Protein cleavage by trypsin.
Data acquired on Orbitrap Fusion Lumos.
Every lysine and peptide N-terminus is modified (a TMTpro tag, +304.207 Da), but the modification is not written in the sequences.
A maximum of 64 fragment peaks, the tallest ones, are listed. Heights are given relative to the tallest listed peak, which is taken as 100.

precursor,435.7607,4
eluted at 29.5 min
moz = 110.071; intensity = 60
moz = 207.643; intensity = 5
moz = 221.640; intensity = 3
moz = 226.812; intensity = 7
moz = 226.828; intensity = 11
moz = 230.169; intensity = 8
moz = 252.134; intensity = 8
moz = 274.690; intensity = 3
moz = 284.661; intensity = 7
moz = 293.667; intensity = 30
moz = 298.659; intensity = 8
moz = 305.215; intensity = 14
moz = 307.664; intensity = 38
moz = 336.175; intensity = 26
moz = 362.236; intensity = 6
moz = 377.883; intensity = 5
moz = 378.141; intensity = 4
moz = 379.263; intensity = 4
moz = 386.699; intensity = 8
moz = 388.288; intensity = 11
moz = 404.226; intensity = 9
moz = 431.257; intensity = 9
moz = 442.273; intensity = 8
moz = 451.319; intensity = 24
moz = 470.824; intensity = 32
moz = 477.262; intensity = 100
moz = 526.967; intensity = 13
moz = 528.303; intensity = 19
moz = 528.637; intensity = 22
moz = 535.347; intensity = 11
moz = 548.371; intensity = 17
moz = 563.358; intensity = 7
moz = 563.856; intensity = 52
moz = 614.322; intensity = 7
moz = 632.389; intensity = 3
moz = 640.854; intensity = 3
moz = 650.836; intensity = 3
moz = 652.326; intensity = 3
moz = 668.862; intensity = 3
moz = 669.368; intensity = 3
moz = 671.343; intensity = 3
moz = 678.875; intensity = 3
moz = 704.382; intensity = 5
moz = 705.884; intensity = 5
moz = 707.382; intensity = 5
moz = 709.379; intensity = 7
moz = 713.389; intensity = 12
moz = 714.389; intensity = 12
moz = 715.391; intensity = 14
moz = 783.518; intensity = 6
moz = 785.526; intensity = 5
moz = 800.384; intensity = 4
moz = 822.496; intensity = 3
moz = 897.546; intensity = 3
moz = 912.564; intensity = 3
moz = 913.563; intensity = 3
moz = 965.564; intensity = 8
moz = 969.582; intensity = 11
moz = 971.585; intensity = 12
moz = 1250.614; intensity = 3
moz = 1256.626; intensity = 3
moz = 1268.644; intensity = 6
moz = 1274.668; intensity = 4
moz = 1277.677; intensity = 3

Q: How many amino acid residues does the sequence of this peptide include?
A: Peptide length = 8 residues.

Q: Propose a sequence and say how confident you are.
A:
  GDHGEGKK, 99%

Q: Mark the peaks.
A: 451.319 = y1; 470.824 = y3 2+; 535.347 = y4 2+; 563.856 = y5 2+; 632.389 = y6 2+; 362.236 = b1; 477.262 = b2; 614.322 = b3; 307.664 = b3 2+; 671.343 = b4; 336.175 = b4 2+; 800.384 = b5; 298.659 = b3-H2O 2+; 431.257 = precursor-H2O 4+; 110.071 = immonium H; 305.215 = tag ion

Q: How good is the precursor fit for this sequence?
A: Calculated m/z 435.7610 implies an error of -0.6 ppm.

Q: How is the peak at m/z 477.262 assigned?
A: At m/z 477.262: b2, corresponding to the first 2 residues (GD), charge 1+.